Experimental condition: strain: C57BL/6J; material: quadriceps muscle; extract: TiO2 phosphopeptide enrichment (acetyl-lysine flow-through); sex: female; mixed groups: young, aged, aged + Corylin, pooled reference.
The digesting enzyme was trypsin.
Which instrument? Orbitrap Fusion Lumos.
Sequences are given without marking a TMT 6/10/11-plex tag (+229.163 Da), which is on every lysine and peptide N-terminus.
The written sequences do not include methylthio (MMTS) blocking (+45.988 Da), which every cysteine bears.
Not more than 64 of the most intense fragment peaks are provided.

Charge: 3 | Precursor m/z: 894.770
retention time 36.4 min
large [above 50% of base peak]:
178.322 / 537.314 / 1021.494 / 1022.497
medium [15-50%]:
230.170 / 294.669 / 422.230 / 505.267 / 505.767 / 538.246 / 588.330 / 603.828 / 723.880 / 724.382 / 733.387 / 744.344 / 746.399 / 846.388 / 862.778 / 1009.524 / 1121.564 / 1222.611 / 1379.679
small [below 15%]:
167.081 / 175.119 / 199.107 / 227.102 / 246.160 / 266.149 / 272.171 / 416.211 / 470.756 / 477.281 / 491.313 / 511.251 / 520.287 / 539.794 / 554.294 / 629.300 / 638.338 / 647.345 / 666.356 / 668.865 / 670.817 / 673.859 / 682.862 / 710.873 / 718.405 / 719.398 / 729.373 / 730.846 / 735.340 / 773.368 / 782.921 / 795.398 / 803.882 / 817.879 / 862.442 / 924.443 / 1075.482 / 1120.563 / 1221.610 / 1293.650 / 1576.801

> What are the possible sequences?
#1 RSDSAPPS[+79.9663]PVSATVPEEEPPAPR (firm)

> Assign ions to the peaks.
175.119 is y1, 230.170 is tag ion, 266.149 is internal-APP, 272.171 is y2, 294.669 is b3++, 422.230 is b6++, 470.756 is b7++, 505.267 is b8-H3PO4++, 505.767 is b8-H3PO4++ isotope, 511.251 is y9++, 520.287 is y5-NH3, 537.314 is y5, 588.330 is b3, 666.356 is y6, 718.405 is a5, 729.373 is b5-NH3, 746.399 is b5, 795.398 is y7, 924.443 is y8, 1009.524 is b8-H3PO4, 1021.494 is y9, 1022.497 is y9 isotope, 1120.563 is y10, 1121.564 is b20-H3PO4++, 1221.610 is y11, 1379.679 is y13